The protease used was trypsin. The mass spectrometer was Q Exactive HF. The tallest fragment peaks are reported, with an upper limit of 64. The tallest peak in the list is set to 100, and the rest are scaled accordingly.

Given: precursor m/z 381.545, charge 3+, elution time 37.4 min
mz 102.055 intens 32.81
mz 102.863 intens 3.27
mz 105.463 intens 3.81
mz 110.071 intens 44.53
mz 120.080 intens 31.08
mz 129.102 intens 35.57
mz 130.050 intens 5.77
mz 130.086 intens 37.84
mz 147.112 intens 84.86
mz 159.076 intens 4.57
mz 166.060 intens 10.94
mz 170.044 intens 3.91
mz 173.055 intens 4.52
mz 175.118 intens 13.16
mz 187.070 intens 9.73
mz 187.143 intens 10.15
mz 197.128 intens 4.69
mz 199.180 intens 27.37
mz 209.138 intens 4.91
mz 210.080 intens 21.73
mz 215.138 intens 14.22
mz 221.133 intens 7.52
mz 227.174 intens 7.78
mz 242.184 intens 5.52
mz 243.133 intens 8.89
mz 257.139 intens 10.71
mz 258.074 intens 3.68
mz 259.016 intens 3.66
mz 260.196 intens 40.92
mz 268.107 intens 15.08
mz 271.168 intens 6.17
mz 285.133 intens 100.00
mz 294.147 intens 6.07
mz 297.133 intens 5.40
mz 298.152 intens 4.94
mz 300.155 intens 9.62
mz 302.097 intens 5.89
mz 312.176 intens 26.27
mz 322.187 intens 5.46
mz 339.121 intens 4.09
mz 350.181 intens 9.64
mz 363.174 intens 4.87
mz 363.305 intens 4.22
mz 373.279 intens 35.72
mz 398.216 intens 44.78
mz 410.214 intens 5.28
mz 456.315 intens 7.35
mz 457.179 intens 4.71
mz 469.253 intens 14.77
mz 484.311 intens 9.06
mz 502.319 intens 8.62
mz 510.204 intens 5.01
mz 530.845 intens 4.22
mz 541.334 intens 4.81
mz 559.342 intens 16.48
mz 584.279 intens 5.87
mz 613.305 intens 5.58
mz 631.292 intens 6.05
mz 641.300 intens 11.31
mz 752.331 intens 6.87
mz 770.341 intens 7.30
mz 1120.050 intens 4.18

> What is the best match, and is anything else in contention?
- FHIADGELIK - near certain, 99%

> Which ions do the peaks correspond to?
{"102.055": "imm(E)", "110.071": "imm(H)", "120.080": "imm(F)", "129.102": "y1-18", "130.086": "y1-17", "147.112": "y1", "159.076": "AD-28 internal", "173.055": "DG internal", "187.070": "AD internal", "187.143": "y3^2", "199.180": "LI-28 internal", "215.138": "EL-28 internal", "227.174": "LI internal", "242.184": "y2-18", "243.133": "EL internal", "257.139": "a2", "260.196": "y2", "271.168": "y5-18^2", "285.133": "b2", "300.155": "IAD internal", "302.097": "DGE internal", "322.187": "HIA internal", "373.279": "y3", "398.216": "b3", "469.253": "b4", "484.311": "y4-18", "502.319": "y4", "541.334": "y5-18", "559.342": "y5", "584.279": "b5", "613.305": "a6", "641.300": "b6", "752.331": "b7-18", "770.341": "b7"}

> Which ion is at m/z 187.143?
What appears at m/z 187.143 is y3^2, namely the last 3 residues (LIK), charge 2+.

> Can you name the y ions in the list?
y1, y2, y3, y4 and y5.